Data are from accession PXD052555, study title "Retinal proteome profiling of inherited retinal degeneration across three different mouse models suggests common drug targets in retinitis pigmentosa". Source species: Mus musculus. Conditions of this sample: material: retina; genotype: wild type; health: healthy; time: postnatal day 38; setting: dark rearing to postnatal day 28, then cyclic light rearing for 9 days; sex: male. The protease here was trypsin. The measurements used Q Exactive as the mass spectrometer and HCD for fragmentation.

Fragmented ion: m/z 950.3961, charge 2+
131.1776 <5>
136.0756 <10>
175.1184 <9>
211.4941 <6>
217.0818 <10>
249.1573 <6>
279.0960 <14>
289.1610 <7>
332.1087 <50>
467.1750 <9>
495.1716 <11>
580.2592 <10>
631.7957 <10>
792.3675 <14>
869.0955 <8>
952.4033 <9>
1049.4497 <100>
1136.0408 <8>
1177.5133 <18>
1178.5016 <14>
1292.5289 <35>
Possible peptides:
#1 TDDYLDQPC[+57.0215]C[+57.0215]ETINR (confidence 99%)
Precursor error: +0.1 ppm; Explained intensity: 84%; Backbone bonds with an ion: 10 of 14
Labelled peaks:
131.1776 <5> unassigned
136.0756 <10> immonium Y
175.1184 <9> y1
211.4941 <6> unassigned
217.0818 <10> b2
249.1573 <6> unassigned
279.0960 <14> int(DY)
289.1610 <7> y2
332.1087 <50> b3
467.1750 <9> a4
495.1716 <11> b4
580.2592 <10> y9-H2O 2+
631.7957 <10> unassigned
792.3675 <14> y6
869.0955 <8> unassigned
952.4033 <9> y7
1049.4497 <100> y8
1136.0408 <8> unassigned
1177.5133 <18> y9
1178.5016 <14> unassigned
1292.5289 <35> y10